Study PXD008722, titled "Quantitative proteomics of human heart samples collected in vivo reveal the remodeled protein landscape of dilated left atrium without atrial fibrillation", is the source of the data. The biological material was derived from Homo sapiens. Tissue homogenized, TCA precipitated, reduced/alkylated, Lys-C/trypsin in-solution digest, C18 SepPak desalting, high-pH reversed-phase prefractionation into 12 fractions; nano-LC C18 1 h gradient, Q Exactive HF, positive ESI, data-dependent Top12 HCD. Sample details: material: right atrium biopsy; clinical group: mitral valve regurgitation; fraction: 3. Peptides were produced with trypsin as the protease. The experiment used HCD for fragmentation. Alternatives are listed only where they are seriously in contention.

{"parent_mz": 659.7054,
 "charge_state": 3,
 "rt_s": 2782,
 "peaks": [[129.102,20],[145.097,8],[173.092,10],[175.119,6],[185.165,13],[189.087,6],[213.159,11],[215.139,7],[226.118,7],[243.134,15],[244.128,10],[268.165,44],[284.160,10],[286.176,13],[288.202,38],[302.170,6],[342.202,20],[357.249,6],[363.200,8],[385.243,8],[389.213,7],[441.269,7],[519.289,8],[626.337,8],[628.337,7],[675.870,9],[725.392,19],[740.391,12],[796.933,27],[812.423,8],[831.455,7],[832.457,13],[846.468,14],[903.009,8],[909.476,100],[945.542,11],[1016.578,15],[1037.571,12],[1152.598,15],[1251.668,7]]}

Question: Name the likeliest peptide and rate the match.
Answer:
1. ATLVLQ[Deamidated]VVDKPSPPQDLR	0.99

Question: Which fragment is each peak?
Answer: [(145.097, "a2"), (173.092, "b2"), (175.119, "y1"), (185.165, "internal-LV-CO"), (213.159, "internal-LV"), (215.139, "internal-TL"), (226.118, "internal-PQ"), (243.134, "internal-LQ[Deamidated]"), (244.128, "internal-DK"), (268.165, "b3-H2O"), (286.176, "b3"), (288.202, "y2"), (342.202, "internal-VLQ[Deamidated]"), (357.249, "a4"), (363.200, "y6 2+"), (385.243, "b4"), (441.269, "internal-VLQ[Deamidated]V"), (519.289, "y9 2+"), (626.337, "y11 2+"), (628.337, "y5"), (675.870, "y12 2+"), (725.392, "y6"), (740.391, "y13 2+"), (796.933, "y14 2+"), (812.423, "y7"), (846.468, "y15 2+"), (903.009, "y16 2+"), (909.476, "y8"), (1037.571, "y9"), (1152.598, "y10"), (1251.668, "y11")]

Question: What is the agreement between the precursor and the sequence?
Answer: The expected m/z is 659.7054, making the error +0.1 ppm.

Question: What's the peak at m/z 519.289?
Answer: Peak m/z 519.289 -> y9 2+: the last 9 residues (KPSPPQDLR), charge 2+.

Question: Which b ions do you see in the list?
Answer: b2, b3 and b4.